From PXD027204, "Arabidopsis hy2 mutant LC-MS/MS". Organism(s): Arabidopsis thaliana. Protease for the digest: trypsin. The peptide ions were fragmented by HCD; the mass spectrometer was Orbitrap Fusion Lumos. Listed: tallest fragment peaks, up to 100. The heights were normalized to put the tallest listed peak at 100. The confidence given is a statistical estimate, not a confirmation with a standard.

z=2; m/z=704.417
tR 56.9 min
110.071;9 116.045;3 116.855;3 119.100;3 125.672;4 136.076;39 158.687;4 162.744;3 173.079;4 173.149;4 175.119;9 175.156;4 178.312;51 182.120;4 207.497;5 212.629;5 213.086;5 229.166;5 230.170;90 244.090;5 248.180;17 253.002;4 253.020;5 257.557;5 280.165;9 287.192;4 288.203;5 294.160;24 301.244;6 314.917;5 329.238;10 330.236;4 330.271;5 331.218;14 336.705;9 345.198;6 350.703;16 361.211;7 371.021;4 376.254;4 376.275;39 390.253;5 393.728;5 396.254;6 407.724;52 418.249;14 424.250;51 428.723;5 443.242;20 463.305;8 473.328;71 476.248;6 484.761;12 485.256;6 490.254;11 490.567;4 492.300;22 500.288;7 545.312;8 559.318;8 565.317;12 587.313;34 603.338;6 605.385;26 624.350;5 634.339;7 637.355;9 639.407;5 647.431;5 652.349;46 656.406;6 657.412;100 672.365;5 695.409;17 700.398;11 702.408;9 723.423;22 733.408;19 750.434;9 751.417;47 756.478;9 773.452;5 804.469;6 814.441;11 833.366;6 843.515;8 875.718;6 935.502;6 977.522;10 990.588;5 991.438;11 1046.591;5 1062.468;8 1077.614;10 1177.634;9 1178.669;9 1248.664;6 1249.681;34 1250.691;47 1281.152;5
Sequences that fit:
  (+229.16)-TSFSVPSPK(+229.16) 0.99
Modifications: a TMT 6/10/11-plex tag on the N-terminus and a TMT 6/10/11-plex tag on K9
Formula: C59[13C]8H108N12[15N]2O18
Calculated mass: 1406.8175 Da
Share of listed intensity explained: 39%
Bonds covered: 7 of 8
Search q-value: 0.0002
Neutral mass: 1406.819 Da
Identified fragments:
230.170,intact tag
331.218,b1
376.275,y1
390.253,a2
418.249,b2
473.328,y2
565.317,b3
624.350,a4
634.339,b4-H2O
639.407,y4-H2O
652.349,b4
657.412,y4
695.409,p-H2O 2+
723.423,a5
733.408,b5-H2O
751.417,b5
756.478,y5
843.515,y6
935.502,b7
990.588,y7
1077.614,y8